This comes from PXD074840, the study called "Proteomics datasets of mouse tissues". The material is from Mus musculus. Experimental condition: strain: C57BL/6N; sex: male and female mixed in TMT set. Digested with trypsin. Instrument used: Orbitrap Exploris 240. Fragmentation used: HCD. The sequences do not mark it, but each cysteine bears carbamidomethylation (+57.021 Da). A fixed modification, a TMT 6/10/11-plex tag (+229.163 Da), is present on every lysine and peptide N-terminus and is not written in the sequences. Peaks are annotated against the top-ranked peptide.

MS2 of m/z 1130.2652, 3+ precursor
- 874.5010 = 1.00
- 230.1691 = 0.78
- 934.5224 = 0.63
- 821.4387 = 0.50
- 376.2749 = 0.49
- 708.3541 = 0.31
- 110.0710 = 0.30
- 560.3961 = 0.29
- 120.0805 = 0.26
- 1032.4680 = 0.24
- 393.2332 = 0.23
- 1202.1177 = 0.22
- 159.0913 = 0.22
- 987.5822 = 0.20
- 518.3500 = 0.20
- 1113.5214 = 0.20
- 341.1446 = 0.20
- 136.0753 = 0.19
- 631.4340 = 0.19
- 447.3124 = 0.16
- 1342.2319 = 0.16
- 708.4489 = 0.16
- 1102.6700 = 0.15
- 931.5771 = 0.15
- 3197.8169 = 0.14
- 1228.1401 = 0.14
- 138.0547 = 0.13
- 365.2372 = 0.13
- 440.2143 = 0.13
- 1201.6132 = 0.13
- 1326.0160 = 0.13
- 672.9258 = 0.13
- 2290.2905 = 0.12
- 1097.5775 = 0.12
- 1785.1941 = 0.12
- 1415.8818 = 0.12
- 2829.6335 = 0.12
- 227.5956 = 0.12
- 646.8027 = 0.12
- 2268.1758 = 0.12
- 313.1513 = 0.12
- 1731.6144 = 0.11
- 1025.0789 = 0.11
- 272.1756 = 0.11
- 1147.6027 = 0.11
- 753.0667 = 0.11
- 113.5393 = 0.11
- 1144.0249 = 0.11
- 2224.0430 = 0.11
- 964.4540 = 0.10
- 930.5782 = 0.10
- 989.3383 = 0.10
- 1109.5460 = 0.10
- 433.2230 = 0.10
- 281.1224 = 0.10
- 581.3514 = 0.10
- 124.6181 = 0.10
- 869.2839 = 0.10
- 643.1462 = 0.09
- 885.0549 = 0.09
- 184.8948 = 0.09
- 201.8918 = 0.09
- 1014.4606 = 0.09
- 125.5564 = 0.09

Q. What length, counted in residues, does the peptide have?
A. Residues: 22.

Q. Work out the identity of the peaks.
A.
  376.2749 y1 +K
  447.3124 y2 +A
  518.3500 y3 +A
  874.5010 y6 +PCV
  987.5822 y7 +L
  672.9258 y8²⁺ +K
  1415.8818 y9 +A
  708.4489 y9²⁺
  1228.1401 y17²⁺
  393.2332 b1 +Y
  708.3541 b3 +WE
  821.4387 b4 +L
  934.5224 b5 +I
  1097.5775 b6 +Y
  1201.6132 b15²⁺
  365.2372 a1
  136.0753 immonium Y
  159.0913 immonium W
  230.1691 intact tag
  1202.1177 b15²⁺ 13C

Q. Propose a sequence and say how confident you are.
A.
1) YWELIYEDCMDLIAKLPCVAAK (secure, 99%)

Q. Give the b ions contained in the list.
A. b1, b3, b4, b5, b6 and b15.

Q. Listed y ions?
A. y1, y2, y3, y6, y7, y8, y9 and y17.

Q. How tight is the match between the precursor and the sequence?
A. theoretical_mz=1130.2703; error=-4.5 ppm.